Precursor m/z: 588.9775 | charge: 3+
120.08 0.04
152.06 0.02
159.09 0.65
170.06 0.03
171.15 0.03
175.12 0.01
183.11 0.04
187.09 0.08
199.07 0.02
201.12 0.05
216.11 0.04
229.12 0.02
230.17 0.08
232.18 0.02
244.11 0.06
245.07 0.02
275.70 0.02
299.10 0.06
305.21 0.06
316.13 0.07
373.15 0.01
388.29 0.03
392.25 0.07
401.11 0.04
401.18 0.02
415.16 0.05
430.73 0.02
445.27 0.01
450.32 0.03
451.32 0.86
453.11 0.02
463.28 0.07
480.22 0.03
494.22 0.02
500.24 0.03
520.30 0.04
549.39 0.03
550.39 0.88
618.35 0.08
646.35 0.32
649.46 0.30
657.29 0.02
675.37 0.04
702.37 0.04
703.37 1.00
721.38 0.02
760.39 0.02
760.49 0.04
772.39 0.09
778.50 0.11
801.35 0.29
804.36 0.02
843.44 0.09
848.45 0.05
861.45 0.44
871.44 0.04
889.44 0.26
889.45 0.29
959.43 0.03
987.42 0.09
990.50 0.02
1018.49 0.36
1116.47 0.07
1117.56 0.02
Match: [TMTpro]-SAGS[Phospho]GGWEVVK[TMTpro] - 99%
Elemental formula: C63[13C]14H124N15[15N]4O25P; Precursor mass error: +0.1 ppm; Protein: Transmembrane protein 214 (Tmem214, Q8BM55); Residues: 5-15; Measured neutral mass: 1763.911 Da; Residues whose order the peaks leave open: S4-G6
Peak labels: 451.32 (y1 +K[TMTpro]), 550.39 (y2 +V), 275.70 (y2++), 649.46 (y3 +V), 778.50 (y4 +E), 392.25 (b1 +[TMTpro]-S), 463.28 (b2 +A), 520.30 (b3 +G), 801.35 (b6 +S[Phospho]GG), 1116.47 (b8 +WE), 760.49 (y4-H2O), 445.27 (b2-H2O), 646.35 (b5-H3PO4), 703.37 (b6-H3PO4), 889.45 (b7-H3PO4), 1018.49 (b8-H3PO4), 1117.56 (b9-H3PO4), 201.12 (internal EV-CO), 216.11 (internal GW-CO), 229.12 (internal EV), 244.11 (internal GW), 316.13 (internal WE), 373.15 (internal GWE), 159.09 (immonium W), 305.21 (tag ion)

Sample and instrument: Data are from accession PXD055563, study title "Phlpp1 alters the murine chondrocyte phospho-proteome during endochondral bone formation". Species sampled: Mus musculus. Conditions of this sample: material: chondrocytes; extract: phosphopeptide enriched (Fe-NTA); fraction: 10. The protease here was trypsin. Which instrument? Orbitrap Fusion Lumos.